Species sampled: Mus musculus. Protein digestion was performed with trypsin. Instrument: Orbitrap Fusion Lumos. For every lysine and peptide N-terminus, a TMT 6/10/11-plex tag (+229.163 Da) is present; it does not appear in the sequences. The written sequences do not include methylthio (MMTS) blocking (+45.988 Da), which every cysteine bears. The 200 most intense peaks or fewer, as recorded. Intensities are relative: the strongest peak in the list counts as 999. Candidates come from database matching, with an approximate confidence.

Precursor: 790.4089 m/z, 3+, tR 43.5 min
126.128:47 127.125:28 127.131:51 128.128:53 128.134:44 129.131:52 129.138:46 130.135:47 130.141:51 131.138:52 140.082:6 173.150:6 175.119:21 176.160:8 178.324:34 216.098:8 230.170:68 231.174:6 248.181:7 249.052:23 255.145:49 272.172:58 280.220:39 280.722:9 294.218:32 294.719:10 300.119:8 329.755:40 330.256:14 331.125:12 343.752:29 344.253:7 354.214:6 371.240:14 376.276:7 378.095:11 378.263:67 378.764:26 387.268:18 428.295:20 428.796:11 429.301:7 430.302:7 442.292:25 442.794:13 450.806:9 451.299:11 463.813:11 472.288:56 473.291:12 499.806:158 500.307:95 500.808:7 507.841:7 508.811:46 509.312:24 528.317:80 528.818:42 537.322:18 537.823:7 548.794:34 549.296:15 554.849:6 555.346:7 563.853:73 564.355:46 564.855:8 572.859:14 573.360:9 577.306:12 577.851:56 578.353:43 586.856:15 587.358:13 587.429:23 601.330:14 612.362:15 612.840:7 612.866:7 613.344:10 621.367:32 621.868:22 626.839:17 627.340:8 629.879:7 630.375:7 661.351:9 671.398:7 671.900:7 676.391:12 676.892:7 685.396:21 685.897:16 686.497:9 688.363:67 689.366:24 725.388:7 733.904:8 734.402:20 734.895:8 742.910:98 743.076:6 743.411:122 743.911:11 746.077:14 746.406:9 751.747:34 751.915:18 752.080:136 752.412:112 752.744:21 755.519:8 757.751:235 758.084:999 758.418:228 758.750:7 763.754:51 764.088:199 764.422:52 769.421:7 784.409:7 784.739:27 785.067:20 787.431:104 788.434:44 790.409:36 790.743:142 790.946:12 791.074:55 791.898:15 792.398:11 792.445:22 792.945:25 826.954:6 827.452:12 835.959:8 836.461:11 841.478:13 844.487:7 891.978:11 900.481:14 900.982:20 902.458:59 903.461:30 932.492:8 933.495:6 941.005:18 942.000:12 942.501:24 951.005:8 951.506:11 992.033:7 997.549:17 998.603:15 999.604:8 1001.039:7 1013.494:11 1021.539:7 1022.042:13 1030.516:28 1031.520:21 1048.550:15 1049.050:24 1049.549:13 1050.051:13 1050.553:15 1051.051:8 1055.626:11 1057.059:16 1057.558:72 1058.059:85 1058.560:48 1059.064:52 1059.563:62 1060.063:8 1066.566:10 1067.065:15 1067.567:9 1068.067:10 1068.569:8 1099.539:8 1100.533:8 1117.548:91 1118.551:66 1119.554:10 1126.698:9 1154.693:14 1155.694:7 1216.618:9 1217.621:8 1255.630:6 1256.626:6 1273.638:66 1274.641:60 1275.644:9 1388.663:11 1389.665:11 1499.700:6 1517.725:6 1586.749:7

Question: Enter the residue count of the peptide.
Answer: It has 17 residues.

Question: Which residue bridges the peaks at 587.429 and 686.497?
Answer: For a gap of 99.068, the match is valine (V), with residue mass 99.068.

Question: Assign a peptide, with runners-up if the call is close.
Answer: KVS[Phospho]QDGVSQDVSETVPR
P(correct): 99%

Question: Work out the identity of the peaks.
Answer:
126.128 reporter
127.125 reporter
127.131 reporter
128.128 reporter
128.134 reporter
129.131 reporter
129.138 reporter
130.135 reporter
130.141 reporter
131.138 reporter
175.119 y1
216.098 int SQ
230.170 whole tag
231.174 whole tag iso1
255.145 y2-NH3
272.172 y2
294.218 b1++
294.719 b1++ iso1
331.125 int SQD
343.752 b2++
344.253 b2++ iso1
354.214 y3-NH3
371.240 y3
378.263 b3-H3PO4++
378.764 b3-H3PO4++ iso1
442.292 b4-H3PO4++
442.794 b4-H3PO4++ iso1
472.288 y4
473.291 y4 iso1
499.806 b5-H3PO4++
500.307 b5-H3PO4++ iso1
500.808 b5-H3PO4++ iso2
528.317 b6-H3PO4++
528.818 b6-H3PO4++ iso1
548.794 b5++
549.296 b5++ iso1
577.306 b6++
577.851 b7-H3PO4++
578.353 b7-H3PO4++ iso1
587.429 b1
601.330 y5
621.367 b8-H3PO4++
621.868 b8-H3PO4++ iso1
626.839 b7++
627.340 b7++ iso1
661.351 b8-H2O++
685.396 b9-H3PO4++
685.897 b9-H3PO4++ iso1
686.497 b2
688.363 y6
689.366 y6 iso1
742.910 b10-H3PO4++
743.411 b10-H3PO4++ iso1
743.911 b10-H3PO4++ iso2
755.519 b3-H3PO4
757.751 parent-H3PO4+++
769.421 y7-H2O
784.409 parent-H2O+++
784.739 parent-NH3+++
785.067 parent-NH3+++ iso1
787.431 y7
788.434 y7 iso1
790.409 parent+++
792.445 b11-H3PO4++
792.945 b11-H3PO4++ iso1
835.959 b12-H3PO4++
836.461 b3-NH3
900.481 b13-H3PO4++
900.982 b13-H3PO4++ iso1
902.458 y8
903.461 y8 iso1
951.005 b14-H3PO4++
951.506 b14-H3PO4++ iso1
998.603 b5-H3PO4
999.604 b5-H3PO4 iso1
1013.494 y9-NH3
1030.516 y9
1031.520 y9 iso1
1055.626 b6-H3PO4
1099.539 y10-H2O
1100.533 y10-H2O iso1
1117.548 y10
1118.551 y10 iso1
1119.554 y10 iso2
1154.693 b7-H3PO4
1155.694 b7-H3PO4 iso1
1216.618 y11
1217.621 y11 iso1
1255.630 y12-H2O
1256.626 y12-H2O iso1
1273.638 y12
1274.641 y12 iso1
1275.644 y12 iso2
1388.663 y13
1389.665 y13 iso1
1499.700 y14-NH3

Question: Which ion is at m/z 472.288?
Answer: It is y4 at m/z 472.288: the last 4 residues (TVPR), charge 1+.

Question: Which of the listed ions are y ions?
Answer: y1, y2, y3, y4, y5, y6, y7, y8, y9, y10, y11, y12 and y13.